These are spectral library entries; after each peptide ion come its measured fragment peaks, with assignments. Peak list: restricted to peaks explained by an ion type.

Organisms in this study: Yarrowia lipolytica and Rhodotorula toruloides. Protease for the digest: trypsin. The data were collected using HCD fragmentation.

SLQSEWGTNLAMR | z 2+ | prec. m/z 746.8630
159.0909	5	imm. W
173.1272	33	a2
175.1178	8	y1
201.1216	14	b2
216.0967	5	internal QS
306.1581	6	y2
329.1794	10	b3
377.1956	8	y3
416.2141	6	b4
527.2444	8	b5-H2O
545.2541	5	b5
574.2658	5	y10-NH3++
604.3234	6	y5
637.8013	27	y11-H2O++
705.3694	11	y6
737.8615	5	precursor-H2O++
762.3907	63	y7
930.4564	8	y8-H2O
948.4691	100	y8
1077.5104	32	y9
1146.5353	8	y10-H2O
1164.5441	76	y10
1292.6019	15	y11
Estimated probability: 0.99

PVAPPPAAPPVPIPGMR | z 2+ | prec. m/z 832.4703
141.1008	1	internal AP-CO
169.0955	2	internal AP
169.1320	3	a2
195.1110	1	internal PP
197.1269	3	b2
266.1481	1	internal APP
268.1639	4	b3
337.1852	2	internal PPAA
363.2003	2	internal APPP
365.2167	4	b4
434.2385	7	internal PPPAA
460.2333	3	y4
462.2696	1	b5
482.2746	5	y9++
601.8387	3	y12++
630.3584	2	b7
650.3649	23	y13++
670.3691	3	y6
673.4023	1	a8
698.8912	100	y14++
701.3970	6	b8
734.4099	13	y15++
866.4916	2	y8
963.5441	27	y9
1034.5806	4	y10
1105.6180	1	y11
1202.6704	11	y12
1299.7242	18	y13
1396.7786	9	y14
1467.8086	2	y15
Estimated probability: 0.99

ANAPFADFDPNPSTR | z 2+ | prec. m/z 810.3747
120.0806	15	imm. F
186.0870	37	b2
334.1385	36	internal FAD
671.3452	100	y6
682.3189	76	y12++
717.8331	44	y13++
786.3644	30	y7
1048.4679	47	y9
1119.5006	47	y10
1266.5790	36	y11
1363.6324	32	y12
Estimated probability: 0.99

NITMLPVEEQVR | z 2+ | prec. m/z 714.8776
175.1189	2	y1
200.1391	25	a2
205.1000	2	internal TM-CO
215.1387	1	internal IT
228.1341	15	b2
233.0951	4	internal TM
311.1714	14	b3-H2O
329.1819	8	b3
346.1796	2	internal ITM
402.2459	1	y3
428.7310	6	y7++
442.2119	14	b4-H2O
460.2223	8	b4
485.2718	3	y8++
531.2874	2	y4
545.3107	2	a5
555.3007	2	b5-H2O
556.2804	2	b5-NH3
573.3078	6	b5
660.3315	3	y5
705.8686	1	precursor-H2O++
759.3987	2	y6
839.4284	2	y7-NH3
856.4516	100	y7
969.5353	22	y8
1100.5748	17	y9
1201.6217	47	y10
Estimated probability: 0.99